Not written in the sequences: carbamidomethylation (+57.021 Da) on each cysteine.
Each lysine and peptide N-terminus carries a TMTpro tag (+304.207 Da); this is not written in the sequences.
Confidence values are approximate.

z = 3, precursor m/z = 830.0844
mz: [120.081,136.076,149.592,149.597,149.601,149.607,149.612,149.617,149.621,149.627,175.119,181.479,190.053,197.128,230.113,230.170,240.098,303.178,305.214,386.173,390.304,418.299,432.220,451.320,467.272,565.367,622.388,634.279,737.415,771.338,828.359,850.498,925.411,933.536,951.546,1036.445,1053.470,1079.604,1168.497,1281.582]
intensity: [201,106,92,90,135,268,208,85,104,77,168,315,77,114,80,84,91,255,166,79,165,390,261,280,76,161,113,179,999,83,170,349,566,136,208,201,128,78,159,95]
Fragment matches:
m/z 737.415: b4
m/z 925.411: y8
m/z 418.299: b1
m/z 850.498: b5
m/z 432.220: y3
m/z 303.178: y2
m/z 951.546: b6
m/z 120.081: Imm-F
m/z 1036.445: y9-NH3
m/z 634.279: y5
m/z 828.359: y7
m/z 175.119: y1
m/z 305.214: intact tag
m/z 390.304: a1
m/z 565.367: b2
m/z 1168.497: y10
m/z 933.536: b6-H2O
m/z 1053.470: y9
m/z 622.388: b3
m/z 1281.582: y11
m/z 771.338: y6
m/z 230.113: TQ internal
m/z 386.173: y6²⁺
m/z 1079.604: b7
Candidate sequences:
#1 IFGDLTQQLDQPGHSDEQR | 99%
Chemical formula: C100[13C]7H167N29[15N]2O37; Matched intensity: 71%; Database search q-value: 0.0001; Source protein: Bridging integrator 3 (Bin3, Q9JI08); Protein positions: 215-233; Measured neutral mass: 2487.231 Da; Order taken from the database: S15-D16

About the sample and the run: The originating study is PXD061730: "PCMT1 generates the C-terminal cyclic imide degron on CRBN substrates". Species listed for the study: Homo sapiens and Mus musculus. Urea lysis, reduction and alkylation, methanol-chloroform precipitation, Lys-C/trypsin digestion, TMTpro 16-plex labelling, high-pH reverse-phase fractionation into 20 pooled fractions, LC-MS/MS on an Orbitrap Eclipse. Experimental condition: run type: fraction series; material: hippocampus; tmt channels: wild type and Crbn knockout mice (4 each); fraction: 7. Proteins were cut into peptides with trypsin. Setup: Orbitrap Eclipse, HCD.